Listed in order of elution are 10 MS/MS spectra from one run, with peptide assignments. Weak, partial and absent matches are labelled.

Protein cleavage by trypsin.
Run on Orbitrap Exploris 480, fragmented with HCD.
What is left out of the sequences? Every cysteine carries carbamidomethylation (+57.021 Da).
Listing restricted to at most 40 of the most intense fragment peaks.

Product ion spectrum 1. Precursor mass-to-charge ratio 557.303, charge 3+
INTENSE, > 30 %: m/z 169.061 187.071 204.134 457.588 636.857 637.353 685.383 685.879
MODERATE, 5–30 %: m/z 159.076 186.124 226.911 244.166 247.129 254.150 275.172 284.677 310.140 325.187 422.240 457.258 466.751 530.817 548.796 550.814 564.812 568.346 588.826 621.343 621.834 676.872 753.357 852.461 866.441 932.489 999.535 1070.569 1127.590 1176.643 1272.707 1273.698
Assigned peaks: 204.134 -> y2+; 275.172 -> y3+; 422.240 -> y4+; 1176.643 -> y10+; 588.826 -> y10++; 1273.698 -> y11+; 637.353 -> y11++; 685.879 -> y12++; 457.588 -> y12+++; 187.071 -> b2+; 186.124 -> y2-H2O+; 676.872 -> y12-H2O++; 169.061 -> b2-H2O+; 159.076 -> a2+; 310.140 -> internal PPD
Likeliest peptide: EGIPPDQ(+0.98)QRLIFAGK [0.45]; or EGIPPDQQ(+0.98)RLIFAGK [0.40]
Positional isomers that this scan does not fully resolve.

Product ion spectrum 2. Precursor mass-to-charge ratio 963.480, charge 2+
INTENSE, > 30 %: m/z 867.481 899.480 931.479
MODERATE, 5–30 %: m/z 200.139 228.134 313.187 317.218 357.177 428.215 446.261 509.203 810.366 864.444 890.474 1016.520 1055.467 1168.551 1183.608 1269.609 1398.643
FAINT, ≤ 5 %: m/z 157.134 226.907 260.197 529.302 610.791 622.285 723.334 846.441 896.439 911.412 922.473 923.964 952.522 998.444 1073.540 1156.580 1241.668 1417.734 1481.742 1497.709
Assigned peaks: 260.197 -> y2+; 317.218 -> y3+; 446.261 -> y4+; 313.187 -> b3+; 1016.520 -> b9+; 1073.540 -> b10+; 952.522 -> b9-CH4SO+; 157.134 -> a2+; 931.479 -> parent-CH4SO++
Likeliest peptide: ALQM(+15.99)ADRTLGM(+31.99)LMEGLK [0.30]; or ALQM(+15.99)ADRTLGMLM(+31.99)EGLK [0.10]
Positional isomers that this scan does not fully resolve.

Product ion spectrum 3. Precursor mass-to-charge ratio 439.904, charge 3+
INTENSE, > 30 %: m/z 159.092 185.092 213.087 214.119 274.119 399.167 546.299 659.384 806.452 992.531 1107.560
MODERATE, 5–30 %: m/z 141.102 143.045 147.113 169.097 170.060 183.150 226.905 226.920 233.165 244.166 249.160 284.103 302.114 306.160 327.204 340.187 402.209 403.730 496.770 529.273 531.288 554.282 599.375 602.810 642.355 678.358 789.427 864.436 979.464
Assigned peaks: 147.113 -> y1+; 546.299 -> y4+; 659.384 -> y5+; 806.452 -> y6+; 403.730 -> y6++; 992.531 -> y7+; 496.770 -> y7++; 1107.560 -> y8+; 554.282 -> y8++; 602.810 -> y9++; 402.209 -> y9+++; 529.273 -> y4-NH3+; 642.355 -> y5-NH3+; 789.427 -> y6-NH3+; 183.150 -> a2+; 185.092 -> internal PD-CO; 213.087 -> internal PD; 274.119 -> internal DW-CO; 302.114 -> internal DW; 399.167 -> internal PDW; 159.092 -> Imm-W
Likeliest peptide: IPDWFLNRQ(+0.98)K [0.95]

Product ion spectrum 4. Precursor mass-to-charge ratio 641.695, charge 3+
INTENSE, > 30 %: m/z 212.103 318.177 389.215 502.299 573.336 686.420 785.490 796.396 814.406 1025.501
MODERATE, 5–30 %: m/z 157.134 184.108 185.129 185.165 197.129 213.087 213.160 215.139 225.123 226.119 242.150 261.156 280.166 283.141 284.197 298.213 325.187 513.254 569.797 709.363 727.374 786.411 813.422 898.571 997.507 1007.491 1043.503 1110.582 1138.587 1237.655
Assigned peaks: 261.156 -> y2+; 318.177 -> y3+; 389.215 -> y4+; 502.299 -> y5+; 573.336 -> y6+; 686.420 -> y7+; 785.490 -> y8+; 898.571 -> y9+; 727.374 -> b6+; 814.406 -> b7+; 1025.501 -> b9+; 513.254 -> b9++; 1138.587 -> b10+; 569.797 -> b10++; 1237.655 -> b11+; 225.123 -> b2-H2O+; 709.363 -> b6-H2O+; 796.396 -> b7-H2O+; 1007.491 -> b9-H2O+; 215.139 -> a2+; 786.411 -> a7+; 997.507 -> a9+; 157.134 -> internal IA-CO; 184.108 -> internal PN-CO; 185.129 -> internal IA; 185.165 -> internal IV-CO; 212.103 -> internal PN; 213.160 -> internal IV; 242.150 -> internal LQ; 284.197 -> internal VIA; 298.213 -> internal IAL; 325.187 -> internal PNI
Likeliest peptide: ELQRQ(+0.98)ASPNIVIALAGNK [0.50]; or ELQ(+0.98)RQASPNIVIALAGNK [0.45]
Positional isomers that this scan does not fully resolve.

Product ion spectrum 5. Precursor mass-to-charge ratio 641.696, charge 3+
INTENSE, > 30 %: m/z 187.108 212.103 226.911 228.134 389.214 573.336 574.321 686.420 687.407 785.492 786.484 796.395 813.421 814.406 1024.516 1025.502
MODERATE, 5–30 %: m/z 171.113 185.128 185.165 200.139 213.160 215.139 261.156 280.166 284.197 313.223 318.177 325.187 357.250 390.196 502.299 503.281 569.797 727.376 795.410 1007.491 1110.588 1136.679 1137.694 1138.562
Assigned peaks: 261.156 -> y2+; 318.177 -> y3+; 389.214 -> y4+; 502.299 -> y5+; 573.336 -> y6+; 686.420 -> y7+; 785.492 -> y8+; 727.376 -> b6+; 814.406 -> b7+; 1025.502 -> b9+; 569.797 -> b10++; 796.395 -> b7-H2O+; 1007.491 -> b9-H2O+; 215.139 -> a2+; 185.128 -> internal IA; 185.165 -> internal IV-CO; 200.139 -> internal NI-CO; 212.103 -> internal PN; 213.160 -> internal IV; 228.134 -> internal NI; 284.197 -> internal VIA; 325.187 -> internal PNI
Likeliest peptide: ELQ(+0.98)RQASPNIVIALAGNK [0.45]; or ELQRQ(+0.98)ASPNIVIALAGNK [0.45]
Positional isomers that this scan does not fully resolve.

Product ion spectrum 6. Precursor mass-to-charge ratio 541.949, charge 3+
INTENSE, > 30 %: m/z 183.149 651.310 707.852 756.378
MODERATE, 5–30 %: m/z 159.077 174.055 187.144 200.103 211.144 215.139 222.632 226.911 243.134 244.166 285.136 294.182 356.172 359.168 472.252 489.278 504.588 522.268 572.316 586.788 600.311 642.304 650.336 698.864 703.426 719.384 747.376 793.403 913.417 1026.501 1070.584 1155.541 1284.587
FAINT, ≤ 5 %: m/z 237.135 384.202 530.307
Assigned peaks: 294.182 -> y2+; 530.307 -> y4+; 359.168 -> b3+; 472.252 -> b4+; 600.311 -> b5+; 747.376 -> b6+; 572.316 -> a5+; 719.384 -> a6+
Likeliest peptide: SRN(+0.98)IQFEAFHVFK [0.80]

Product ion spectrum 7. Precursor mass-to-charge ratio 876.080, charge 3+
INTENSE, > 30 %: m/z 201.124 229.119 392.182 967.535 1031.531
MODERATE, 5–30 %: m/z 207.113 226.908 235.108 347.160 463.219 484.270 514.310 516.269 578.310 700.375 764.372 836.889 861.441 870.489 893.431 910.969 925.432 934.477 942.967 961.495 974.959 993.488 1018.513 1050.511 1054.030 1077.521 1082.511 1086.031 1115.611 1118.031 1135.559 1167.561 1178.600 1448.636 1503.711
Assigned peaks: none made
Likeliest peptide: none found

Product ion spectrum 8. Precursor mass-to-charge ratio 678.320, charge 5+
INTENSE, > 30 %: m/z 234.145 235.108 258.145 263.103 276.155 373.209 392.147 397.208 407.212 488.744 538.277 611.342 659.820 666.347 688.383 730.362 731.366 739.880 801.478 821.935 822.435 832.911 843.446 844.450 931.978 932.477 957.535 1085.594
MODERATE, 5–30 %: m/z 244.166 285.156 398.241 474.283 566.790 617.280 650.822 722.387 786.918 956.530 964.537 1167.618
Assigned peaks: 276.155 -> y2+; 666.347 -> y12++; 739.880 -> y13++; 832.911 -> y15++; 474.283 -> b4+; 611.342 -> b5+; 407.212 -> b6++; 488.744 -> b7++; 538.277 -> b8++; 566.790 -> b9++; 659.820 -> b11++; 258.145 -> y2-H2O+; 731.366 -> y13-NH3++; 650.822 -> b11-H2O++
Likeliest peptide: RAFVHW(+15.99)YVGEGM(+15.99)EEGEFSEAREDLAALEK [0.40]

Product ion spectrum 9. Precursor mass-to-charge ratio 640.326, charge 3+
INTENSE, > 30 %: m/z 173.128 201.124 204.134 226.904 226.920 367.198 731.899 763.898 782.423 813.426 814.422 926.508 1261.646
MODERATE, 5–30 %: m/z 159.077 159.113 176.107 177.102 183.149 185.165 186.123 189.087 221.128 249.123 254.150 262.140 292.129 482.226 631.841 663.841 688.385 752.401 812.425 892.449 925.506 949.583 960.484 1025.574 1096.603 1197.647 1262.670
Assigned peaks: 204.134 -> y2+; 367.198 -> y3+; 482.226 -> y4+; 663.841 -> y11++; 763.898 -> y13++; 814.422 -> y14++; 292.129 -> b3+; 186.123 -> y2-H2O+; 1262.670 -> y11-CH4SO+; 631.841 -> y11-CH4SO++; 731.899 -> y13-CH4SO++; 782.423 -> y14-CH4SO++
Likeliest peptide: SGFTSLLM(+15.99)ERLSVDYGK [0.90]

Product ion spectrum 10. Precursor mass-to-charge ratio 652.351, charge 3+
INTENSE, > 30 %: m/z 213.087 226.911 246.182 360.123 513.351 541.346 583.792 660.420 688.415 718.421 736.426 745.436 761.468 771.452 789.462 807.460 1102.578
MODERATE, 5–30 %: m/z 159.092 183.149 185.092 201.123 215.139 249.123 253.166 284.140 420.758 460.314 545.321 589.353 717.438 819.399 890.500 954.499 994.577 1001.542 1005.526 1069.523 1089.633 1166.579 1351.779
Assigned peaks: 246.182 -> y2+; 460.314 -> y4+; 589.353 -> y5+; 736.426 -> y6+; 807.460 -> y7+; 954.499 -> y8+; 1069.523 -> y9+; 1166.579 -> y10+; 583.792 -> y10++; 541.346 -> b5+; 688.415 -> b6+; 789.462 -> b7+; 1001.542 -> b9+; 718.421 -> y6-H2O+; 890.500 -> y8-CH4SO+; 1005.526 -> y9-CH4SO+; 1102.578 -> y10-CH4SO+; 253.166 -> b2-NH3+; 771.452 -> b7-H2O+; 513.351 -> a5+; 660.420 -> a6+; 761.468 -> a7+; 185.092 -> internal PD-CO; 213.087 -> internal PD; 215.139 -> internal TI; 249.123 -> internal FT; 360.123 -> internal PDM(+15.99)
Likeliest peptide: IRTGLFTPDM(+15.99)AFETIVK [0.99]